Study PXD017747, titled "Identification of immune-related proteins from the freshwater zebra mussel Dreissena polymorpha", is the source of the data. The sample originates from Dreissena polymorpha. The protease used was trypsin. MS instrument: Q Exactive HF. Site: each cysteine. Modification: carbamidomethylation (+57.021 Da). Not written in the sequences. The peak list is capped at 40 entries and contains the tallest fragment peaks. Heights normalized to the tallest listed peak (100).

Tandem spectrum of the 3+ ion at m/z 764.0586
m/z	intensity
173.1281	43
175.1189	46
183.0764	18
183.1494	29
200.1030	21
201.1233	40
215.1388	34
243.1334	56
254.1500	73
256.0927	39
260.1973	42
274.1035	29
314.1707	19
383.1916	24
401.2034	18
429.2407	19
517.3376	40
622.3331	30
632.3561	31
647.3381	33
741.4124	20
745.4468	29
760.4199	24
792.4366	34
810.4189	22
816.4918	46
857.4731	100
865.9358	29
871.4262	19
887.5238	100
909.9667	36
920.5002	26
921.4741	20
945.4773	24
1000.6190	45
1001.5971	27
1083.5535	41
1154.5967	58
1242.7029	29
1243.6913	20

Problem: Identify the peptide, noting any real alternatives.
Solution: ASLEAAQDDFNQLAALDKEIK (confidence 0.99)

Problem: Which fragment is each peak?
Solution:
y(8)+: 887.5238
b(3)-H2O+: 254.1500
int(LE): 243.1334
y(7)+: 816.4918
y(9)+: 1000.6190
int(SL-CO): 173.1281
y(2)+: 260.1973
int(SL): 201.1233
y(4)+: 517.3376
y(16)++: 909.9667
int(LE-CO): 215.1388
y(5)+: 632.3561
y(6)+: 745.4468
y(11)+: 1242.7029
y(15)-NH3++: 865.9358
b(4)-H2O+: 383.1916
y(17)++: 945.4773
y(14)++: 810.4189
int(AQ): 200.1030
int(LEA): 314.1707
b(4)+: 401.2034

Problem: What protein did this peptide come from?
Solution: SH3 domain-containing protein (DPMN_194384, A0A9D3XYY4), residues 1789 to 1809 (shared; other genes: 1).

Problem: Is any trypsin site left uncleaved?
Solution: No cut occurred after K18, so the count is 1.